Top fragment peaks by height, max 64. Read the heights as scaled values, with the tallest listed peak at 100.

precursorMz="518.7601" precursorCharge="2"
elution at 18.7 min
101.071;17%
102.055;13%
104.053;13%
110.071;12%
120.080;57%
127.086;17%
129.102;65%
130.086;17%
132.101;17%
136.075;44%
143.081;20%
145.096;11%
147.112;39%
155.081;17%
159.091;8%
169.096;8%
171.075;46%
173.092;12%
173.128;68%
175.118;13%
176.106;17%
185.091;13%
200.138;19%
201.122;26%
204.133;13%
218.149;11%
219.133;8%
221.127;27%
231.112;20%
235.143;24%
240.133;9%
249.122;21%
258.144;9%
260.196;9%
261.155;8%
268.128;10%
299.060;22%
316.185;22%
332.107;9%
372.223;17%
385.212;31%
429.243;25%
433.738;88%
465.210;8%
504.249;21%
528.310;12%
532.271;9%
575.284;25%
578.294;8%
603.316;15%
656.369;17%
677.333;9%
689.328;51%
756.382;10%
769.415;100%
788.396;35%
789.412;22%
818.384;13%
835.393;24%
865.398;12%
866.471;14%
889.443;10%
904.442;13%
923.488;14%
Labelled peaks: {"175.118": "y1", "504.249": "y5", "575.284": "y6", "689.328": "y7", "788.396": "y8", "889.443": "y9", "249.122": "b2", "231.112": "b2-H2O", "221.127": "a2", "120.080": "immonium F"}
Top candidate: FTVNASNAGR 99%
Modified residues: none
Chemical formula: C43H69N15O15
Bond coverage: 6 of 9
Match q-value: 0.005
Protein match: Filamin-A-like (LOC116305872, A0A6P8IWE9)
Measured neutral mass: 1035.506 Da
Termini: one end was not made by the enzyme

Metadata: The sample material stems from Actinia fragacea. Sample conditions: extract: SDT buffer protein extract, trypsin digest. The proteins were cleaved with trypsin. Mass spectrometer Q Exactive HF, fragmentation HCD.